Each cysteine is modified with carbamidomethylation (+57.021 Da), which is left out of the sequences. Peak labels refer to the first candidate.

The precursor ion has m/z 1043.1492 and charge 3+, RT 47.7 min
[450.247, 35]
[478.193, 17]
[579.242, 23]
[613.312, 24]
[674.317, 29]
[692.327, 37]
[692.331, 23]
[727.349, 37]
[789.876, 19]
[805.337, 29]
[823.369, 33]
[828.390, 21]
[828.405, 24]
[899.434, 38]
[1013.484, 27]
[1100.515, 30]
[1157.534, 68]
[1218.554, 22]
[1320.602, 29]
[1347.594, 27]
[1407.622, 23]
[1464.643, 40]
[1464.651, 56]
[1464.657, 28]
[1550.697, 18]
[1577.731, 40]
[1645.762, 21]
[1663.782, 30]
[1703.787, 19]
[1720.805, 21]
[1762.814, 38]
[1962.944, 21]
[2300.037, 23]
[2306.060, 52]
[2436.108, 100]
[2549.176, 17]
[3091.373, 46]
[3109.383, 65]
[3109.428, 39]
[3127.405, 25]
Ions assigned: 450.247 [y4], 613.312 [y5], 727.349 [y6], 828.405 [y7], 899.434 [y8], 1013.484 [y9], 1100.515 [y10], 1157.534 [y11], 1320.602 [y12], 1407.622 [y13], 1464.651 [y14], 1577.731 [y15], 1762.814 [y17], 1962.944 [y19], 2436.108 [y23], 1218.554 [y23^2+], 2549.176 [y24], 478.193 [b4], 579.242 [b5], 692.327 [b6], 823.369 [b7], 1550.697 [b14], 1663.782 [b15], 1720.805 [b16], 2300.037 [b22], 674.317 [b6-H2O], 1347.594 [b12-H2O], 1645.762 [b15-H2O], 1703.787 [b16-NH3], 3127.405 [precursor]
Best hit: AEYNTLMNNNSLGQIGSYGSNATNYGFAR (very strong)
Modified residues: none
Calculated monoisotopic mass: 3126.4101 Da
Explained intensity: 73%
Observed mass: 3126.426 Da
Stretches of unproven order: A1-N4, S11-L12, G13-Q14, G26-R29

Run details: The biological material was derived from Chryseobacterium nematophagum. Experimental condition: material: culture supernatant (secreted proteins); genotype: wild type; time: overnight culture; extract: TCA precipitation. Digested with trypsin. The peptides were measured on timsTOF HT.